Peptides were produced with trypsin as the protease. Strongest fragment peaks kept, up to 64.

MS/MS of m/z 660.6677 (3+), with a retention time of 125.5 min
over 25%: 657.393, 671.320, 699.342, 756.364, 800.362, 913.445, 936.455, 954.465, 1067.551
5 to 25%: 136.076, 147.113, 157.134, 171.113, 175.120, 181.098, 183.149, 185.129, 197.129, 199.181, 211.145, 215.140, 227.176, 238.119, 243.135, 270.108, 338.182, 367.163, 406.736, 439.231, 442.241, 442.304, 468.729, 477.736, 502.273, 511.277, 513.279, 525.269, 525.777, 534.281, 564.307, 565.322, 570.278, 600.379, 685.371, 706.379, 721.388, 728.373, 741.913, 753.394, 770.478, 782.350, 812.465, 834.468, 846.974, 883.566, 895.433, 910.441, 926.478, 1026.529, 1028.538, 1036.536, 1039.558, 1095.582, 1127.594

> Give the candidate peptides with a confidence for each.
DRAVAGEGPTLIETMTYR
Certainty: 0.99
Alternatives: nothing close

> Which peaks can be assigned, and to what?
175.120: y1, 338.182: y2, 439.231: y3, 671.320: y5, 800.362: y6, 913.445: y7, 1026.529: y8, 442.241: b4, 513.279: b5, 699.342: b7, 756.364: b8, 954.465: b10, 477.736: b10^2, 1067.551: b11, 534.281: b11^2, 782.350: y6-H2O, 895.433: y7-H2O, 936.455: b10-H2O, 468.729: b10-H2O^2, 525.269: b11-H2O^2, 728.373: a8, 1039.558: a11, 171.113: internal AV, 197.129: internal TL-H2O, 199.181: internal LI-CO, 215.140: internal TL, 227.176: internal LI, 243.135: internal IE, 136.076: immonium Y

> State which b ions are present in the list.
b4, b5, b7, b8, b10 and b11.

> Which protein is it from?
Pyruvate dehydrogenase E1 component subunit alpha (pdhA, P60089), residues 252 to 269.